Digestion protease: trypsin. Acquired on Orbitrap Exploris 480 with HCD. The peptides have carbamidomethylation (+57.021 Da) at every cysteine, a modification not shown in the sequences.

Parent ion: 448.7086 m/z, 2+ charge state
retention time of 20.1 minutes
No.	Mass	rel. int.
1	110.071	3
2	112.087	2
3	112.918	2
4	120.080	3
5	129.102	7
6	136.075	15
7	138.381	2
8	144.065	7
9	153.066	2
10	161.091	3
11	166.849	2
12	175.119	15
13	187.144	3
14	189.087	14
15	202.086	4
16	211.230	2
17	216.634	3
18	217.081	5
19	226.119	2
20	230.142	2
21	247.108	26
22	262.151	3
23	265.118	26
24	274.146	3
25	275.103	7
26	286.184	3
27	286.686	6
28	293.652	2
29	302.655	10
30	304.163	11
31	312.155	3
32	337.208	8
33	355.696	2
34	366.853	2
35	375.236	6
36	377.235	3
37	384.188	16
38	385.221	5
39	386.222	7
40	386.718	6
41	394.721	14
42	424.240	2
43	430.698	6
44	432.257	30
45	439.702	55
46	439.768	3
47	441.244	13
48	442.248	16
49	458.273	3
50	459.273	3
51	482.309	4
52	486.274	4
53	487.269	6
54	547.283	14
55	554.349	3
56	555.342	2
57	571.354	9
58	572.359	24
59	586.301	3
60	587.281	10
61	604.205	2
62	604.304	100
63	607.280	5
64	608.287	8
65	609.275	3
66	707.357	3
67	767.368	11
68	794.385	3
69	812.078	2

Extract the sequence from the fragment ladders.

The 2+ precursor ion, m/z 448.7086, has neutral mass 895.403 Da.

We read the y series from the C-terminus, starting from water plus a proton (19.018):
y1 175.119: +156.101 = R
y2 304.163: +129.044 = E
y3 432.257: +128.094 = K
y4 547.283: +115.026 = D
y5 604.304: +57.021 = G
y6 767.368: +163.064 = Y
The gap from the last y ion to the whole peptide (MH+) is 129.04, which corresponds to E

The spectrum is assigned to EYGDKER, calculated mass 895.404 Da.

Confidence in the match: 0.99
Fragment assignments: 175.119 (y1) | 304.163 (y2) | 432.257 (y3) | 547.283 (y4) | 274.146 (y4++) | 604.304 (y5) | 302.655 (y5++) | 767.368 (y6) | 384.188 (y6++) | 587.281 (y5-NH3) | 293.652 (y5-H2O++) | 275.103 (b2-H2O) | 265.118 (a2) | 439.702 (prec-H2O++) | 112.087 (Imm-R-NH3) | 136.075 (Imm-Y)